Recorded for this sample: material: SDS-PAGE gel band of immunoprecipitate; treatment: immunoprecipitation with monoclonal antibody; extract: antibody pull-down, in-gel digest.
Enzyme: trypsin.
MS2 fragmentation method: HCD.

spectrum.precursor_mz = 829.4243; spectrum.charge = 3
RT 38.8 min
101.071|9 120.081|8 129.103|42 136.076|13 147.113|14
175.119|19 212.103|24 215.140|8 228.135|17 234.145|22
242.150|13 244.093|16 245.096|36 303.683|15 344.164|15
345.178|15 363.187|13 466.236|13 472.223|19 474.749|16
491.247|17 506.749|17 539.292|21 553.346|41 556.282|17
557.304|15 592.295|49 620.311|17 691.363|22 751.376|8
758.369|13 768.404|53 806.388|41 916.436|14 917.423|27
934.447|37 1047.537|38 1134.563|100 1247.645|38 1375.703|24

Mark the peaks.
101.071 Q immonium, 129.103 y1-18, 147.113 y1, 212.103 int. PN, 228.135 int. VQ, 234.145 y2, 242.150 int. QL, 244.093 int. QD, 245.096 int. PM(+15.99), 344.164 int. PM(+15.99)V, 345.178 y3-18, 363.187 y3, 472.223 int. PM(+15.99)VQ, 491.247 y4, 506.749 b9^2, 539.292 b5-18, 556.282 b10^2, 557.304 b5, 592.295 y5, 620.311 b11^2, 691.363 y6, 751.376 b7-17, 768.404 b7, 806.388 y7, 916.436 y8-18, 917.423 y8-17, 934.447 y8, 1047.537 y9, 1134.563 y10, 1247.645 y11, 1375.703 y12

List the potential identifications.
KGNKEPNPM(+15.99)VQLSIQDVTQESK
Posterior probability: 99%